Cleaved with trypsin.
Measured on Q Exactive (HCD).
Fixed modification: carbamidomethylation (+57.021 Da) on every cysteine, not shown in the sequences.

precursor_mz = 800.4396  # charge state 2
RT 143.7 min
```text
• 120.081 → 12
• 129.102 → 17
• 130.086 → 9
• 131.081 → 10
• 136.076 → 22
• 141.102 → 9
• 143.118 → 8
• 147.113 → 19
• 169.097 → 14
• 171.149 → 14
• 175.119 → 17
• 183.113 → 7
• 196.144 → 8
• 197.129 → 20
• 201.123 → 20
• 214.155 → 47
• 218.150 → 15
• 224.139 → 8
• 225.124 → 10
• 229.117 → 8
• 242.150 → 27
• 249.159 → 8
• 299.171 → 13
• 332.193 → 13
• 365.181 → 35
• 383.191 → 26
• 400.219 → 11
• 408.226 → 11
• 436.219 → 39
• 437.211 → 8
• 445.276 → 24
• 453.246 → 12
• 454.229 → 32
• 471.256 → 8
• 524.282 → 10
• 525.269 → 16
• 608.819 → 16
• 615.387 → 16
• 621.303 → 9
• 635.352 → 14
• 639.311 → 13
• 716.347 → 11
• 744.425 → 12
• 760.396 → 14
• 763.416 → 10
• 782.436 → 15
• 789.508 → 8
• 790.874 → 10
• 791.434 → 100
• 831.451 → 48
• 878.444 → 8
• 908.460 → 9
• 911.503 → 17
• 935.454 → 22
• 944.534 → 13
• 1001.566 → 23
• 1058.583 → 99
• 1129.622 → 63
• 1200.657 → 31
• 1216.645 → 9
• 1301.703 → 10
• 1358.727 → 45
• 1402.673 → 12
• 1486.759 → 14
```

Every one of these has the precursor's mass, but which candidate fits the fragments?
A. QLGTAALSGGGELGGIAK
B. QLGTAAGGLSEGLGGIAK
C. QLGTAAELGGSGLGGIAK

Answer: B

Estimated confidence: 0.99
Ions assigned: 129.102 y1-H2O, 130.086 y1-NH3, 147.113 y1, 201.123 y2-NH3, 214.155 a2, 218.150 y2, 224.139 b2-H2O, 225.124 b2-NH3, 242.150 b2, 299.171 b3, 383.191 b4-NH3, 400.219 b4, 445.276 y5, 453.246 b5-H2O, 454.229 b5-NH3, 471.256 b5, 524.282 b6-H2O, 525.269 b6-NH3, 615.387 y7, 639.311 b8-NH3, 744.425 y8, 791.434 parent-H2O²⁺, 831.451 y9, 944.534 y10, 1001.566 y11, 1058.583 y12, 1129.622 y13, 1200.657 y14, 1301.703 y15, 1358.727 y16